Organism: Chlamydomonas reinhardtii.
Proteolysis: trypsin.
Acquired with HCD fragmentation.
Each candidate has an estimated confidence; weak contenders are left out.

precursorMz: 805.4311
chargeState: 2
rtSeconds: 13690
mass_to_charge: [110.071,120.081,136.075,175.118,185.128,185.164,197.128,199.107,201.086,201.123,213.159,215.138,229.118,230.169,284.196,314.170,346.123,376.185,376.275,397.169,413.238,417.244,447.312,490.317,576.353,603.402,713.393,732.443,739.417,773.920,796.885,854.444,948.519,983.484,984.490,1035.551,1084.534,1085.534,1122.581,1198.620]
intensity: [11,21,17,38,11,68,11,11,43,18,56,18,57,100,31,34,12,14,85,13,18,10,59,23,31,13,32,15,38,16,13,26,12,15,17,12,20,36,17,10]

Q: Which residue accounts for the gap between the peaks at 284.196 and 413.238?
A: Taking the difference yields 129.042, in agreement with glutamate (E), residue mass 129.043.

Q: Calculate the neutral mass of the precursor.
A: 1608.848 Da, from (m/z − 1.00728) × 2.

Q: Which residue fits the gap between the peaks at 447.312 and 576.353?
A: A gap of 129.041 fits glutamate (E), residue mass 129.043.

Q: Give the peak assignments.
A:
  376.275 y1
  447.312 y2
  576.353 y3
  739.417 y4
  854.444 y5
  983.484 y6
  1084.534 y7
  213.159 b2
  284.196 b3
  413.238 b4
  185.164 a2
  185.128 IA internal
  197.128 LT-H2O internal
  201.086 AE internal
  215.138 LT internal
  314.170 IAE internal
  346.123 TED internal
  136.075 immonium Y
  230.169 whole tag
  984.490 y6 isotope

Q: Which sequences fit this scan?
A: VIAELTEDYEAK(tmt), 99%

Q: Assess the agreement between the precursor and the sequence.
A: The m/z calculates to 805.4298, so the error is +1.7 ppm.